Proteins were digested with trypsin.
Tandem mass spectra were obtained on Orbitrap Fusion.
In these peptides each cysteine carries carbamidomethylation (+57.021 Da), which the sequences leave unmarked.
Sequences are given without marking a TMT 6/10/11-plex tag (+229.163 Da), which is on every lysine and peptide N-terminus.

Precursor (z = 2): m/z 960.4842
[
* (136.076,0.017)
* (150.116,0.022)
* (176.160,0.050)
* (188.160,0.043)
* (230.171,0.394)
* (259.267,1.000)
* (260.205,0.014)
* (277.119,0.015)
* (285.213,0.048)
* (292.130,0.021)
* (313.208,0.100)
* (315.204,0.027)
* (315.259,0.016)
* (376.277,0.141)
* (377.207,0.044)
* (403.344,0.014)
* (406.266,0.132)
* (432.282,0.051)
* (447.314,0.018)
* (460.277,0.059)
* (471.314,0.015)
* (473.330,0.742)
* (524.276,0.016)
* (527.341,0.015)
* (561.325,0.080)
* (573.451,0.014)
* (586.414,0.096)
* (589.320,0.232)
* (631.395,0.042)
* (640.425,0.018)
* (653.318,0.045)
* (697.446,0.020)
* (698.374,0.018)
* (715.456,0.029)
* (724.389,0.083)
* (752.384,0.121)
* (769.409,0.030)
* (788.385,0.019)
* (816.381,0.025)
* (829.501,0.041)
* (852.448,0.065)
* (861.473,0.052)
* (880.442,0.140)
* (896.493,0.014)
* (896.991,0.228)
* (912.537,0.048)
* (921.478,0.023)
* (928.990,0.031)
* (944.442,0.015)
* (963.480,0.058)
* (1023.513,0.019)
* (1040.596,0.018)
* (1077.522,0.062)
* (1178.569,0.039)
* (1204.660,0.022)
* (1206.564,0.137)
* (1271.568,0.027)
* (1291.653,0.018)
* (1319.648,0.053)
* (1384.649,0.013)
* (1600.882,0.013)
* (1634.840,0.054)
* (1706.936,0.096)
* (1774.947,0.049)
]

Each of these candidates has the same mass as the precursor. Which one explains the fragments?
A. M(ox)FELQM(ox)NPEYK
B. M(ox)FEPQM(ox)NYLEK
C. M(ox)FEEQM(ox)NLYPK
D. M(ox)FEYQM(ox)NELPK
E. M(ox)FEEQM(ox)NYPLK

The answer is D.

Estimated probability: 0.99
Peak annotations: y1 = 376.277; y2 = 473.330; y3 = 586.414; y4 = 715.456; y5 = 829.501; b1 = 377.207; b2 = 524.276; b3 = 653.318; b4 = 816.381; b5 = 944.442; y4-H2O = 697.446; y6-CH4SO = 912.537; y7-CH4SO = 1040.596; b2-CH4SO = 460.277; b3-CH4SO = 589.320; b4-CH4SO = 752.384; b5-CH4SO = 880.442; a4 = 788.385; imm. Y = 136.076; cleaved tag = 230.171